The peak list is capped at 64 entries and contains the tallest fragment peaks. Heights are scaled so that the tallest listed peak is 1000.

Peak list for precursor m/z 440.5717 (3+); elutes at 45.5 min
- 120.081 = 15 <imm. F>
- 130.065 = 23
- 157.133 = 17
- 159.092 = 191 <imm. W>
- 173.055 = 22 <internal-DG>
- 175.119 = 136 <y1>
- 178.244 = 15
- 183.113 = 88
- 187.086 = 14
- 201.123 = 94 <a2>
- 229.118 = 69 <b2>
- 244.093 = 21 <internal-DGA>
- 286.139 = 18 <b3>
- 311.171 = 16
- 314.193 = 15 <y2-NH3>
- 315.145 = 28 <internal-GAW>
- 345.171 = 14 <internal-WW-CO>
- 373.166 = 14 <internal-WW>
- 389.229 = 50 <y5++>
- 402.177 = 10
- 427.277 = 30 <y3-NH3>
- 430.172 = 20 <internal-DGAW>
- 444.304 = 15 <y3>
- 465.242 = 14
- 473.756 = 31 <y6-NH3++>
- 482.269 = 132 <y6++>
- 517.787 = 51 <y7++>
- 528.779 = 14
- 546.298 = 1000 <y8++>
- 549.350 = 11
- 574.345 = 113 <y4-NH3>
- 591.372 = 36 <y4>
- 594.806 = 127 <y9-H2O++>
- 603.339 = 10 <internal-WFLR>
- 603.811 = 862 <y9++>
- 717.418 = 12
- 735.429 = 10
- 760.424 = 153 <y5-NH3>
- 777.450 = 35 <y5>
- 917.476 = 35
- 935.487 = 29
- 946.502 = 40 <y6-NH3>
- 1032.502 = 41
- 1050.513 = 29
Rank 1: LDGAWWFLRR [very high]
Modifications: none | Formula: C64H90N18O13 | Mass error: -0.2 ppm | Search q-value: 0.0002 | Taxon: Homo sapiens | Order taken from the database: L8-R9

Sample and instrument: Sample organism: Homo sapiens. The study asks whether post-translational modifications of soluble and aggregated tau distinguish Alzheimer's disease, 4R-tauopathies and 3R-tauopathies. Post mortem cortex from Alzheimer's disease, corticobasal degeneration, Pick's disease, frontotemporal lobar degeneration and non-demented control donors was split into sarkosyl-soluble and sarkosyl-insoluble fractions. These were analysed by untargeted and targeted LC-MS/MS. Conditions of this sample: material: post mortem brain cortex. Proteolysis: trypsin. Acquisition details: instrument Orbitrap Fusion Lumos, fragmentation HCD.